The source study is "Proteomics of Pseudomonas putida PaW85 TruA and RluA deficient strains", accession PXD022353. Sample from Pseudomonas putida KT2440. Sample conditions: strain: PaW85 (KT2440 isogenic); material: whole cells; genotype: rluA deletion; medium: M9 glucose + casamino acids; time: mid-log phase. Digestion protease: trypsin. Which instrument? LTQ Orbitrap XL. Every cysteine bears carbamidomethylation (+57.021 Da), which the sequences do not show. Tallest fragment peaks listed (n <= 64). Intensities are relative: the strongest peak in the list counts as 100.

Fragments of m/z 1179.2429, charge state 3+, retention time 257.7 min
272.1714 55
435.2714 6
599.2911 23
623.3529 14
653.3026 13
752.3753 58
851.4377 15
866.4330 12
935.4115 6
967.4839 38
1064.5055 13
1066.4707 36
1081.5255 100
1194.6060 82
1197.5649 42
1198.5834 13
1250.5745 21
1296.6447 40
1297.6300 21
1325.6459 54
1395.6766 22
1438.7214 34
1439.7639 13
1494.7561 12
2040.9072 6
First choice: SEHWIVVSGMAVVVNDTQELM[Oxidation]LNTNESTFIR - probable, 85%
Mods: oxidation on M21; Error: -1.5 ppm; Backbone bonds with an ion: 12 of 30; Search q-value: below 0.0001; Measured neutral mass: 3534.707 Da; Order not shown by the fragments: S1-I5, S8-A11, N15-M21, N25-E26, S27-T28, F29-R31
Peaks accounted for:
y3	435.2714
b11++	599.2911
y5	623.3529
b5	653.3026
b6	752.3753
b7	851.4377
y7	866.4330
y8	967.4839
y9-NH3	1064.5055
y9	1081.5255
y10	1194.6060
b11	1197.5649
b12	1296.6447
b14	1494.7561